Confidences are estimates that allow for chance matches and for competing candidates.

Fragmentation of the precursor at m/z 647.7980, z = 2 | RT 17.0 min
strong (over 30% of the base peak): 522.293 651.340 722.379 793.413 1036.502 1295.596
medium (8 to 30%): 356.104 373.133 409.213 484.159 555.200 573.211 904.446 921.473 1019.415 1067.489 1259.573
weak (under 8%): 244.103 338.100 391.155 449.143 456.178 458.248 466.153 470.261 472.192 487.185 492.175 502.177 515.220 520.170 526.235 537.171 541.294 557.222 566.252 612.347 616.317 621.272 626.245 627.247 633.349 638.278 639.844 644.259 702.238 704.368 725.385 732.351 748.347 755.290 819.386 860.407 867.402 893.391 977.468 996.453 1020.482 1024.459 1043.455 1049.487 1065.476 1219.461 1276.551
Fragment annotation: y3 +RAY = 409.21; y4 +L = 522.29; y5 +E = 651.34; y6 +A = 722.38; y7 +A = 793.41; y8 +Q = 921.47; y9 +D = 1036.50; b4 = 502.18; b5 +A = 573.21; b6 +A = 644.26; y6-H2O = 704.37; y8-NH3 = 904.45; b3-H2O = 356.10; b4-H2O = 484.16; b5-H2O = 555.20; b6-H2O = 626.25; b7-H2O = 755.29; b9-H2O = 1024.46; int(EDQ) = 373.13
ID: EEDQAAELRAY (very strong, 99%)
Modified residues: none | Formula: C54H83N15O22 | Share of listed intensity explained: 67% | Cleavages seen: 7 of 10 | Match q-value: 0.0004 | Order not shown by the fragments: R9-Y11

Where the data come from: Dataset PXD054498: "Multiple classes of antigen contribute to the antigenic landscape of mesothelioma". Sampled organism(s): Homo sapiens. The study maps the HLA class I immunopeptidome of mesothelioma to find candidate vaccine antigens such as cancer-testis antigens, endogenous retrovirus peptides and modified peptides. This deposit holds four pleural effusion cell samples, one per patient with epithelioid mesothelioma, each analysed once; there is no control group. Experimental condition: material: pleural effusion cells; clinical group: epithelioid malignant pleural mesothelioma; extract: HLA class I peptides (W6/32 immunoprecipitation). A protease was not used on the sample before the peptides were measured. Analysis was carried out on Bruker Daltonics timsTOF series.